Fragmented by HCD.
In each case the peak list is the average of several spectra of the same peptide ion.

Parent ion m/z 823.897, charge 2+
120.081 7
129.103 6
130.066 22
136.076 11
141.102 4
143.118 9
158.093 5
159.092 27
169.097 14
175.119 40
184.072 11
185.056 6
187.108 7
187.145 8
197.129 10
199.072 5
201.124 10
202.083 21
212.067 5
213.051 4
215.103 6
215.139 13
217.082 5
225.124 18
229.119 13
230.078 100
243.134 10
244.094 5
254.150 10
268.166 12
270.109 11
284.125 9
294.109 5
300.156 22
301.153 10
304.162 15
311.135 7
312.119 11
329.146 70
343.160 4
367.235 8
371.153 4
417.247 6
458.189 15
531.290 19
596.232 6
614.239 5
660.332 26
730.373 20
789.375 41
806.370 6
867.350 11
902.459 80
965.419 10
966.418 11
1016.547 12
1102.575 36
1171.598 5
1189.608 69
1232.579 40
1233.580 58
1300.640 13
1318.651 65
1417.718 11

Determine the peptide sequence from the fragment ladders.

Precursor m/z 823.897 at 2+ works out to 1645.779 Da neutral mass.

y series, read from the C-terminus, beginning at water plus a proton (19.018):
y1 175.119: +156.101 = R
y2 304.162: +129.043 = E
y3 417.247: +113.085 = L/I
y4 531.290: +114.043 = N
y5 660.332: +129.042 = E
y6 789.375: +129.043 = E
y7 902.459: +113.084 = L/I
y9 1102.575: +200.116 = maybe L/I + S, or T + V; order not shown
y10 1189.608: +87.033 = S
y11 1318.651: +129.043 = E
y12 1417.718: +99.067 = V
Difference between MH+ and the last y ion: 229.07 = maybe D + N; order not shown

b ladder (N-terminus first), start = proton (1.007):
b2 230.078: +229.071 = maybe D + N; order not shown
b3 329.146: +99.068 = V
b4 458.189: +129.043 = E

Putting the steps together: <229.071>VES<200.116>LEENLER. This is not a full sequence. L stands for leucine or isoleucine, which have the same mass.

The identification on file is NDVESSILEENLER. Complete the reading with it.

Gap 229.071 -> ND (229.070)
Gap 200.116 -> SI (200.116)
Whole peptide: calculated 1645.780 Da, measured 1645.779.

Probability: 99%
Assignments: {"y(1)-NH3": 158.093, "y(1)": 175.119, "int. DV-CO": 187.108, "int. ES-H2O": 199.072, "int. SI": 201.124, "a(2)": 202.083, "b(2)-H2O": 212.067, "b(2)-NH3": 213.051, "int. DV": 215.103, "int. LE-CO": 215.139, "int. ES": 217.082, "int. LE-H2O": 225.124, "int. VE": 229.119, "b(2)": 230.078, "int. LE": 243.134, "int. EN": 244.094, "a(3)": 301.153, "y(2)": 304.162, "b(3)-H2O": 311.135, "b(3)-NH3": 312.119, "b(3)": 329.146, "y(3)": 417.247, "b(4)": 458.189, "y(4)": 531.290, "b(6)-H2O": 614.239, "y(5)": 660.332, "y(6)": 789.375, "y(7)": 902.459, "y(9)": 1102.575, "y(10)-H2O": 1171.598, "y(10)": 1189.608, "y(11)-H2O": 1300.640, "y(11)": 1318.651, "y(12)": 1417.718}